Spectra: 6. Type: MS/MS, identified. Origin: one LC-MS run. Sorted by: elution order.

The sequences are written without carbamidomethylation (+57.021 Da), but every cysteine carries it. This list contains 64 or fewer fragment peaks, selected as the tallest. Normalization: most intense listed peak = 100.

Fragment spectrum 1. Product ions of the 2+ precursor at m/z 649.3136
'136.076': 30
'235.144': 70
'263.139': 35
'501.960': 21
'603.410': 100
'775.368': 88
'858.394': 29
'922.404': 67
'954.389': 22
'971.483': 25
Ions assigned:
775.368	y_9
922.404	y_10 +M[Oxidation]
263.139	b_2 +VY
235.144	a_2
136.076	immonium Y
ID: VYIM[Oxidation]GGGEGATAR [strong]
Cleavages seen: 3 of 12

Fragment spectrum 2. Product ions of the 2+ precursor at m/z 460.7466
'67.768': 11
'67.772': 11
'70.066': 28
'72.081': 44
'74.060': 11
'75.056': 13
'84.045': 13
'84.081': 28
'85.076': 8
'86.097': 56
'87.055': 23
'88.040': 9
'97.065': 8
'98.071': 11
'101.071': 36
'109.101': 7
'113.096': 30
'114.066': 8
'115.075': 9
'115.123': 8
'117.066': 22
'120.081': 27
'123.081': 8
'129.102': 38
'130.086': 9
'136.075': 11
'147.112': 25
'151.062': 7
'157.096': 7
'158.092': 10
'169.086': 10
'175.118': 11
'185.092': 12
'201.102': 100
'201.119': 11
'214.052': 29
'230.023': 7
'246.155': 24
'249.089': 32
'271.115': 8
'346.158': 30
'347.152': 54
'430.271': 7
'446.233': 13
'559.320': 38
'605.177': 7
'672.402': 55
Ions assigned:
175.118	y_1 +R
246.155	y_2 +A
446.233	y_4 +AE
559.320	y_5 +L
672.402	y_6 +L
249.089	b_2 +TM[Oxidation]
158.092	y_1-NH3
185.092	b_2-CH4SO
74.060	a_1
84.045	immonium E-H2O
86.097	immonium L/I
ID: TM[Oxidation]LLAEAR [very strong]
Cleavages seen: 5 of 7

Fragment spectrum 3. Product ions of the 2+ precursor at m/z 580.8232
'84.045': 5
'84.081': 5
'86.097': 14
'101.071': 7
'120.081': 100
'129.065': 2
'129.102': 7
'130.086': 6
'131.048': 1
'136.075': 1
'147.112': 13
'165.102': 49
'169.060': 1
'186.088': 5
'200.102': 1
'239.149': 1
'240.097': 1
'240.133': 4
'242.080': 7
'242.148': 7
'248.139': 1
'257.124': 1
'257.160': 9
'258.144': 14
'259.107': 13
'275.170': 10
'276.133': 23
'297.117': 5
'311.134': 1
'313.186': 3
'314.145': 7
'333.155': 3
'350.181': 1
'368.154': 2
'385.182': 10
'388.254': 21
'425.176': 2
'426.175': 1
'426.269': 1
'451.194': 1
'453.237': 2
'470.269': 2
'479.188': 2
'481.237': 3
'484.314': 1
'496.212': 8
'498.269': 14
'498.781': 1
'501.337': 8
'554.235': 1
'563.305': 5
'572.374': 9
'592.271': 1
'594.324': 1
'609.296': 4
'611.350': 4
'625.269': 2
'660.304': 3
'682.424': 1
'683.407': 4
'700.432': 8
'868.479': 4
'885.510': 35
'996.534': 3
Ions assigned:
147.112	y_1 +K
275.170	y_2 +Q
388.254	y_3 +I
501.337	y_4 +I
572.374	y_5 +A
700.432	y_6 +Q
885.510	y_8 +GQ
276.133	b_2 +FQ
333.155	b_3 +G
660.304	b_6 +QQA
129.102	y_1-H2O
130.086	y_1-NH3
257.160	y_2-H2O
258.144	y_2-NH3
484.314	y_4-NH3
683.407	y_6-NH3
259.107	b_2-NH3
248.139	a_2
186.088	internal-QG
200.102	internal-QA
242.148	internal-IQ
257.124	internal-QQ
313.186	internal-QAI
314.145	internal-QGQ
385.182	internal-GQQA
426.269	internal-QAII
84.045	immonium Q-NH3
84.081	immonium K-NH3
86.097	immonium L/I
101.071	immonium Q
120.081	immonium F
ID: FQGQQAIIQK [very strong]
Cleavages seen: 8 of 9

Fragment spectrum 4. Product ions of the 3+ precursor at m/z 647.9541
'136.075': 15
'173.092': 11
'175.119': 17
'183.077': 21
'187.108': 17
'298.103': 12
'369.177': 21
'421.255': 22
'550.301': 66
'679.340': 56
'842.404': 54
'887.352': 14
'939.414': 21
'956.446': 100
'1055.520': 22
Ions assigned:
175.119	y_1 +R
421.255	y_3 +FV
550.301	y_4 +E
679.340	y_5 +E
842.404	y_6 +Y
956.446	y_7 +N
1055.520	y_8 +V
887.352	b_9
939.414	y_7-NH3
183.077	b_2-H2O
298.103	b_3-H2O
173.092	a_2
136.075	immonium Y
ID: EADVDGDGQVNYEEFVR [strong]
Cleavages seen: 7 of 16

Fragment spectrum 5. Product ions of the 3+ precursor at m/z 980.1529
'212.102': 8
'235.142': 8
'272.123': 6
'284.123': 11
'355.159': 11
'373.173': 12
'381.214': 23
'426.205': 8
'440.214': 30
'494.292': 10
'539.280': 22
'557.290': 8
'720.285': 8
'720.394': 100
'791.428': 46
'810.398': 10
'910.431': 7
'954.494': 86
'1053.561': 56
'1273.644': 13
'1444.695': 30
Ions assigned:
381.214	y_3 +SFK
494.292	y_4 +L
720.394	y_6 +PE
791.428	y_7 +A
954.494	y_8 +Y
1053.561	y_9 +V
1273.644	y_11 +GY
1444.695	y_13 +GN
373.173	b_4
557.290	b_6 +LA
284.123	b_3-H2O
355.159	b_4-H2O
539.280	b_6-H2O
810.398	b_9-H2O
212.102	internal-PN
272.123	internal-DGV
426.205	internal-YVY
440.214	internal-PNLD
ID: AETALADGVQPNLDVGNGYVYAPELSFK [strong]
Cleavages seen: 10 of 27

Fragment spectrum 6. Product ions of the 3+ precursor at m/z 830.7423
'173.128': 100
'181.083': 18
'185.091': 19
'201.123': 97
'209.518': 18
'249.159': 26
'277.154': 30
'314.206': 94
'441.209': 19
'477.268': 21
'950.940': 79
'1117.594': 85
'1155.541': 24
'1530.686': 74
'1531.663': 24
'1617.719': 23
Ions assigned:
1155.541	y_8
1530.686	y_11 +PYD
1617.719	y_12 +S
950.940	y_15 2+ +PSV
201.123	b_2 +SI
314.206	b_3 +L
477.268	b_4 +Y
173.128	a_2
185.091	internal-PS
249.159	internal-LY-CO
277.154	internal-LY
ID: SILYIPSVSPYDFYDKYYEK [strong]
Cleavages seen: 7 of 19

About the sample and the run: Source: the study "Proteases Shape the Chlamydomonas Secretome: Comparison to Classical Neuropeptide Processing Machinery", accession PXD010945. The sample under study is from Chlamydomonas reinhardtii. Sample conditions: material: soluble secretome of mating gametes; extract: SDS-PAGE gel slice, tryptic digest. The digesting enzyme was trypsin. Tandem mass spectra were obtained on Orbitrap Fusion.